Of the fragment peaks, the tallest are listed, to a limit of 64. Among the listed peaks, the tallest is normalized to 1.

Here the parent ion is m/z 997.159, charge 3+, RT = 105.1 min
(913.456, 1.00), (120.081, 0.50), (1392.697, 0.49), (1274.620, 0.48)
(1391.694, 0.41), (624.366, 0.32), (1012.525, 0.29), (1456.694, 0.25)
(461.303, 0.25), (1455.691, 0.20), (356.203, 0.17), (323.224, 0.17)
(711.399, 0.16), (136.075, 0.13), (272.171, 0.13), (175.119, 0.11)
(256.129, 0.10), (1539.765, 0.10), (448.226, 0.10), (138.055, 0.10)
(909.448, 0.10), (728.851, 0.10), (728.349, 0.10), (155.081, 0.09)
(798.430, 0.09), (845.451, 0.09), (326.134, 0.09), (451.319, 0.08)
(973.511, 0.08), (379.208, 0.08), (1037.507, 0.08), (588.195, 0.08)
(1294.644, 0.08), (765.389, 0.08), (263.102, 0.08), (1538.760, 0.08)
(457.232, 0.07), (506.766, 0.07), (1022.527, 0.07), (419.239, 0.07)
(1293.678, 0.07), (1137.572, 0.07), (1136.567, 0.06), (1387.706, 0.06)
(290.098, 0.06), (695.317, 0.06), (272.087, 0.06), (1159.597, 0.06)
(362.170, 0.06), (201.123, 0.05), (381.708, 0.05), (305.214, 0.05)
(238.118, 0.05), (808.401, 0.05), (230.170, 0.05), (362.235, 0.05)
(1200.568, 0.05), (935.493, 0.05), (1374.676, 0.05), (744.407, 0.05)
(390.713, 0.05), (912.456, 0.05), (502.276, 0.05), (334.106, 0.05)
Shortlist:
#1 [TMTpro]-GVYSSDVFDIFPGTYQTLEM[Oxidation]FPR	99%
Modified residues: a TMTpro tag on the N-terminus and oxidation on M20
Chemical formula: C132[13C]7H202N28[15N]2O41S
Calculated monoisotopic mass: 2988.4540 Da
Share of listed intensity explained: 81%
Backbone bonds with an ion: 19 of 22
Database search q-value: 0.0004
Protein match: Ceruloplasmin (CP, P00450)
Species: Homo sapiens
Stretches of unproven order: P12-T14, E19-M20
Assigned peaks: b_6 (913.456); immonium F (120.081); y_12-CH4SO 13C (1392.697); b_9 (1274.620); y_12-CH4SO (1391.694); b_3 (624.366); b_7 (1012.525); y_12 13C (1456.694); b_2 (461.303); y_12 (1455.691); b_4 (711.399); immonium Y (136.075); y_2 (272.171); y_1 (175.119); internal PGT (256.129); y_13-CH4SO 13C (1539.765); y_7 (909.448); y_12 2+ 13C (728.851); y_12 2+ (728.349); internal PG (155.081); b_5 (798.430); y_7-CH4SO (845.451); y_8-CH4SO (973.511); y_8 (1037.507); y_11-CH4SO (1294.644); internal FD (263.102); y_13-CH4SO (1538.760); y_3 (419.239); y_9-CH4SO 13C (1137.572); y_9-CH4SO (1136.567); b_10 (1387.706); internal SSD (290.098); y_5 (695.317); internal SSD-H2O (272.087); b_8 (1159.597); internal DVF (362.170); tag ion (305.214); internal PGT-H2O (238.118); y_6 (808.401); b_1 (362.235); y_9 (1200.568); y_6-CH4SO (744.407); y_4-CH4SO (502.276)

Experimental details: Sample organism: Homo sapiens. The protein sample was treated with trypsin for digestion. Peptides were fragmented with HCD and the spectra were recorded on Orbitrap Exploris 480.